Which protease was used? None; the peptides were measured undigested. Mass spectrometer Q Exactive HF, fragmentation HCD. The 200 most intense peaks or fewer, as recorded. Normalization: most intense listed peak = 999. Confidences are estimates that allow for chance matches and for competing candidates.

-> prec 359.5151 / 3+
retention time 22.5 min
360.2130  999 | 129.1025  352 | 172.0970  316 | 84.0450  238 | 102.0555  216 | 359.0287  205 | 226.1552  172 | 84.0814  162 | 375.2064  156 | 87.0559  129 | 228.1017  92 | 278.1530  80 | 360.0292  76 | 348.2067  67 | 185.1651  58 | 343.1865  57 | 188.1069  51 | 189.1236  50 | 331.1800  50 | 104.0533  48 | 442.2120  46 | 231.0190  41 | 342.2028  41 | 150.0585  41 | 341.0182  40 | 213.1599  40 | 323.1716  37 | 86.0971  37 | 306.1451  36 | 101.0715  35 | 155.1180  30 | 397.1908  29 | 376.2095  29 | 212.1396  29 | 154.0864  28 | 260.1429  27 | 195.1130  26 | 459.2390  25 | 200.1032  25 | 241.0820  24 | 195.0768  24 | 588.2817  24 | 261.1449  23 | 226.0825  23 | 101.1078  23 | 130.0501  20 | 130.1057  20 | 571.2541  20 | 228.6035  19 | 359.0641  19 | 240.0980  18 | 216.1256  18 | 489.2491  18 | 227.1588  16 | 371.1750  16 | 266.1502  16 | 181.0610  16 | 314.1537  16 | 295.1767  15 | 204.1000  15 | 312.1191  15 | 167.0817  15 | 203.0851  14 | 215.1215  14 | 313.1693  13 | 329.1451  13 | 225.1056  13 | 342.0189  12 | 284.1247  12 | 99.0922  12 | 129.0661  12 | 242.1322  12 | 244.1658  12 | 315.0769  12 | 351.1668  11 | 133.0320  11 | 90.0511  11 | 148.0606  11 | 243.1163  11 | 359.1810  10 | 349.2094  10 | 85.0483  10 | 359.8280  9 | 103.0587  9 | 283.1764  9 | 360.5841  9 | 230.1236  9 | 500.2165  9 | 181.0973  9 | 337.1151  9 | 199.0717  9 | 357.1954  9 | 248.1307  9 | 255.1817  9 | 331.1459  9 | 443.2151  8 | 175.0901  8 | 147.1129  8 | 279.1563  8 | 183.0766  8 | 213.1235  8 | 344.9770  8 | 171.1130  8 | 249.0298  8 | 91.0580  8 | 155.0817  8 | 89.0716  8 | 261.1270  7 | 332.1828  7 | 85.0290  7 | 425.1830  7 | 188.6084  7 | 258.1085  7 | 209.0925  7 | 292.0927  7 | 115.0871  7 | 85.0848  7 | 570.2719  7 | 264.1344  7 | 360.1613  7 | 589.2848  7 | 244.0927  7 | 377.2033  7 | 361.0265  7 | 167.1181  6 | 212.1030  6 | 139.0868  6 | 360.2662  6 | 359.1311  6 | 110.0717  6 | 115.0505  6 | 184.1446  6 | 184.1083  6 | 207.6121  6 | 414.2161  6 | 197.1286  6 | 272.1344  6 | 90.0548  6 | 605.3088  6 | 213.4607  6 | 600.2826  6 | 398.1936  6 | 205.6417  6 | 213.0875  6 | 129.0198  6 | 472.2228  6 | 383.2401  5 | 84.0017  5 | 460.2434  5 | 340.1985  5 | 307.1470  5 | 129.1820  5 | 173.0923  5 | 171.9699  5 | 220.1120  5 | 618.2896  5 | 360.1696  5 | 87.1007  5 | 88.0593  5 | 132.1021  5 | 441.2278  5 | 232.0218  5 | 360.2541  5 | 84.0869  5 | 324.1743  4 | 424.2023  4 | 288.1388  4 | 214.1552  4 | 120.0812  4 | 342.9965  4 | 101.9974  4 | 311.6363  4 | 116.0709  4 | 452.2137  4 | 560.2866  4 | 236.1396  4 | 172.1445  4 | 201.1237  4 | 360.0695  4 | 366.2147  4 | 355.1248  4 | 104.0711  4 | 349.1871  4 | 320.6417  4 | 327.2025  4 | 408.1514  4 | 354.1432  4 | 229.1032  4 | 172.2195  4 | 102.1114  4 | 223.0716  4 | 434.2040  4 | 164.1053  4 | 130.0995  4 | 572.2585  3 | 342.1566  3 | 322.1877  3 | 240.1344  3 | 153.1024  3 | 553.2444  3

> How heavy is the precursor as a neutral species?
Neutral mass = 3 × (m/z − 1.00728) = 1075.523 Da.

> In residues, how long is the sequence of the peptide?
9 residues in total.

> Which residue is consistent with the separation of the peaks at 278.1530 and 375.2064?
The difference is 97.0534, which corresponds to proline (P), residue mass 97.0528.

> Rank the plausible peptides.
KMAQENPKM (99%)

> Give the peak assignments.
Imm-E-H2O: 84.0450
Imm-K-NH3: 84.0814
Imm-N: 87.0559
Imm-N iso1: 88.0593
Imm-Q: 101.0715
a1: 101.1078
Imm-E: 102.0555
a1 iso1: 102.1114
Imm-E iso1: 103.0587
Imm-M: 104.0533
y1: 150.0585
y3++: 188.1069
y3++ iso1: 188.6084
b4++: 230.1236
b2-H2O: 242.1322
b2-NH3: 243.1163
b2: 260.1429
y2-NH3: 261.1270
y2: 278.1530
y2 iso1: 279.1563
b3-H2O: 313.1693
b3-NH3: 314.1537
b3: 331.1800
b3 iso1: 332.1828
y3-H2O: 357.1954
y3: 375.2064
y3 iso1: 376.2095
b4-H2O: 441.2278
b4-NH3: 442.2120
b4-NH3 iso1: 443.2151
b4: 459.2390
b4 iso1: 460.2434
y4-NH3: 472.2228
y4: 489.2491
a5: 560.2866
b5-H2O: 570.2719
b5-NH3: 571.2541
b5-NH3 iso1: 572.2585
b5: 588.2817
b5 iso1: 589.2848
y5-H2O: 600.2826
y5: 618.2896